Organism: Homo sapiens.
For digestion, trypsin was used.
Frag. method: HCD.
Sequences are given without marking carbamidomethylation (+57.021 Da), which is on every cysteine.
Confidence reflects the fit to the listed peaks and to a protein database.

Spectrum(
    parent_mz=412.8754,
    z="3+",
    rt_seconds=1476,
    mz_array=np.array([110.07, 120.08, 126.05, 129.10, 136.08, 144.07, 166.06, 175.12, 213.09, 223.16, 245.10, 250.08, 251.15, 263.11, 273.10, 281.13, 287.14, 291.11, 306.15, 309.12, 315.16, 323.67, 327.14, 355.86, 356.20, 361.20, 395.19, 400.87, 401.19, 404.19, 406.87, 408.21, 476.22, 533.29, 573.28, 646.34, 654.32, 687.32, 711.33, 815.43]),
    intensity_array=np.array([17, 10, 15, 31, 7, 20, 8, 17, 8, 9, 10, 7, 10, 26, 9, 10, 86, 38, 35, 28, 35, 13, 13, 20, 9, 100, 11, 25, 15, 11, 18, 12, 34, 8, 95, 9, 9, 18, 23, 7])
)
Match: [Acetyl]-EHIKNPDWR (prob. 0.99)
Modifications: acetylation on the N-terminus | Matched intensity: 64% | Protein match: Importin subunit beta-1 (KPNB1, Q14974) | Order not fixed by the main ion series: none
Fragment matches: Imm-H at 110.07, a1 at 144.07, y1 at 175.12, internal PD at 213.09, internal HI-CO at 223.16, internal HI at 251.15, a2 at 281.13, y4++ at 287.14, b2-H2O at 291.11, b2 at 309.12, b5-H2O++ at 323.67, y8+++ at 355.86, y2 at 361.20, b3-H2O at 404.19, parent-H2O+++ at 406.87, y6++ at 408.21, y3 at 476.22, y4 at 573.28, y5 at 687.32